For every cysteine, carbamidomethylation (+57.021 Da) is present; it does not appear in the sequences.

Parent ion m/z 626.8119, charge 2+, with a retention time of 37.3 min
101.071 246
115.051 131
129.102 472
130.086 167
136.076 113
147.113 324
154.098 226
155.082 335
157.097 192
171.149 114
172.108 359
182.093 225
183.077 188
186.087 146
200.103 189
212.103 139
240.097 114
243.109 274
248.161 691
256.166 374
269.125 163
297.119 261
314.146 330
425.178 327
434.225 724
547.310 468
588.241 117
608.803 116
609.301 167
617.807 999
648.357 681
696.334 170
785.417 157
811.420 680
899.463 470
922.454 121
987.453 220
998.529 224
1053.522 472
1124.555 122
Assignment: QAGGQYTLGETK
Match confidence: very high, 99%
Modifications: none | Theoretical neutral mass: 1251.6095 Da | Matched intensity: 76% | Bond coverage: 9 of 11 | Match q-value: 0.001 | Observed mass: 1251.609 Da | Peptide ends: one end was not made by the enzyme | Residues whose order the peaks leave open: G9-E10
Fragment ions: prec-18(2+) 617.81, y4 434.23, y2 248.16, y6 648.36, y7 811.42, y1-18 129.10, y10 1053.52, y5 547.31, a2 172.11, b4 314.15, b5-17 425.18, y1 147.11, int(GGQ) 243.11, b4-17 297.12, a1 101.07, b2-18 182.09, b10-18 987.45, b2 200.10, b2-17 183.08, y1-17 130.09, int(GQ) 186.09, int(GG) 115.05, y11 1124.56, y8-17 922.45, b6-17 588.24, b3-17 240.10, Y immonium 136.08

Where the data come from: The sample material stems from Segatella baroniae B14. Cleavage enzyme: trypsin. MS instrument: Q Exactive HF | fragmentation: HCD.